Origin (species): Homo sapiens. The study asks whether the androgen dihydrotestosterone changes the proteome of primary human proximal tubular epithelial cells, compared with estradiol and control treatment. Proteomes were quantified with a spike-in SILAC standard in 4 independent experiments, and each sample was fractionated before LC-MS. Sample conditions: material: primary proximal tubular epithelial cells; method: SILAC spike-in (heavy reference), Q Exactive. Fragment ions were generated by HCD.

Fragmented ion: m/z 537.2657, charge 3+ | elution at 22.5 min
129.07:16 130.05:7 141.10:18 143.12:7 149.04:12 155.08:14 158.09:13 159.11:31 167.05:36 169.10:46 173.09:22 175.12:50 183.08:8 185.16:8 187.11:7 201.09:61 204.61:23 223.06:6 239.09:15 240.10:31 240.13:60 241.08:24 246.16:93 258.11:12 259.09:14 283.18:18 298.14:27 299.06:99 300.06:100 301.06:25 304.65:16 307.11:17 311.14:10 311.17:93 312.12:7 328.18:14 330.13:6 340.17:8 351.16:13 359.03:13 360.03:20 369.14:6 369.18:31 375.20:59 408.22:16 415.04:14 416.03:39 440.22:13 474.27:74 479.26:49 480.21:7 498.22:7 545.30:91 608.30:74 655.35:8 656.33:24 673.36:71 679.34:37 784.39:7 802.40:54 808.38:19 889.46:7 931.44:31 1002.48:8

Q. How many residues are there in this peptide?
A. It has 16 residues.

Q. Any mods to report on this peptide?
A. No, none to report.

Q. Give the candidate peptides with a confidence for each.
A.
- PAAAPAEAEEQAVEAR	99%

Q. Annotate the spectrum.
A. 175.12 = y1; 246.16 = y2; 375.20 = y3; 474.27 = y4; 545.30 = y5; 673.36 = y6; 802.40 = y7; 931.44 = y8; 1002.48 = y9; 169.10 = b2; 240.13 = b3; 311.17 = b4; 408.22 = b5; 479.26 = b6; 608.30 = b7; 679.34 = b8; 808.38 = b9; 158.09 = y1-NH3; 655.35 = y6-H2O; 656.33 = y6-NH3; 328.18 = y6-H2O^2; 784.39 = y7-H2O; 141.10 = a2; 283.18 = a4; 173.09 = internal AE-CO; 183.08 = internal AE-H2O; 201.09 = internal AE; 240.10 = internal EQ-H2O; 241.08 = internal EE-H2O; 258.11 = internal EQ; 259.09 = internal EE; 298.14 = internal PAE; 312.12 = internal EAE-H2O; 330.13 = internal EAE; 369.18 = internal APAE; 498.22 = internal PAEAE

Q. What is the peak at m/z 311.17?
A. m/z 311.17 is due to b4, that is, the first 4 residues (PAAA), charge 1+.

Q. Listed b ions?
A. b2, b3, b4, b5, b6, b7, b8 and b9.

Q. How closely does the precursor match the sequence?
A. Calc. m/z 537.2654, error +0.6 ppm.